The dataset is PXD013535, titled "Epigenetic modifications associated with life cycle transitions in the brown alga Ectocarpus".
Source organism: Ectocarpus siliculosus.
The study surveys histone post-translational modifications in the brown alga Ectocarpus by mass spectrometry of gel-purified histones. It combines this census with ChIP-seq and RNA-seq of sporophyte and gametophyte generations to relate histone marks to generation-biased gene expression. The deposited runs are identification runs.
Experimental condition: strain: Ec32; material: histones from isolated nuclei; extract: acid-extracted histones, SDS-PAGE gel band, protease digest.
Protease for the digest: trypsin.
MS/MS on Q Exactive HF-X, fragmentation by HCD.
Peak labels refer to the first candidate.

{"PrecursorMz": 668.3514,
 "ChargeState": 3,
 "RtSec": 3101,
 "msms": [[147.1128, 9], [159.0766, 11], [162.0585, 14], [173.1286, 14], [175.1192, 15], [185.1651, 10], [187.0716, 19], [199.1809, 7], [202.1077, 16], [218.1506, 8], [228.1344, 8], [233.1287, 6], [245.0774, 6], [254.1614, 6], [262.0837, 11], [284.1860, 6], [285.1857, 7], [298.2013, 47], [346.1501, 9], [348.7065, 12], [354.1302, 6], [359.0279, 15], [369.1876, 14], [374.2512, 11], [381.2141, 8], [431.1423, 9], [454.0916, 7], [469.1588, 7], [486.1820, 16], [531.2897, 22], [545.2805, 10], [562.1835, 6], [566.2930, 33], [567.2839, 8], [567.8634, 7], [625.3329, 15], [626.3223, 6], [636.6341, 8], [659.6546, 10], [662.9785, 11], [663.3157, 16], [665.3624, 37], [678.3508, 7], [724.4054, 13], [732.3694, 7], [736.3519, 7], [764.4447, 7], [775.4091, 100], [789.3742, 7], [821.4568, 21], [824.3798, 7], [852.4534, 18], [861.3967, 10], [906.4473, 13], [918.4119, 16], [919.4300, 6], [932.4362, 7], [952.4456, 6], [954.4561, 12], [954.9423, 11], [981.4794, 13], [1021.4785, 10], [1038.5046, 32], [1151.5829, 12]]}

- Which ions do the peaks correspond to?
  147.1128 y1+ +K; 218.1506 y2+ +A; 381.2141 y3+ +Y; 566.2930 y6+ +GGA; 665.3624 y7+ +V; 764.4447 y8+ +V; 821.4568 y9+ +G; 981.4794 y10+ +C[+57.0215]; 1038.5046 y11+ +G; 1151.5829 y12+ +I; 625.3329 b6+; 724.4054 b7+ +V; 852.4534 b8+ +Q; 1021.4785 y11-NH3+

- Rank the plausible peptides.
  PGKENVVQIGC[+57.0215]GVVGGAYAK
Confidence: 99%
Lower-ranked matches: nothing close
Looks chimeric with: GEEDMPFPSATR, 2+, precursor 668.80. Ions: 175.1192 y1+; 187.0716 b2+; 431.1423 b4+; 531.2897 y5+; 562.1835 b5+; 775.4091 y7+; 906.4473 y8+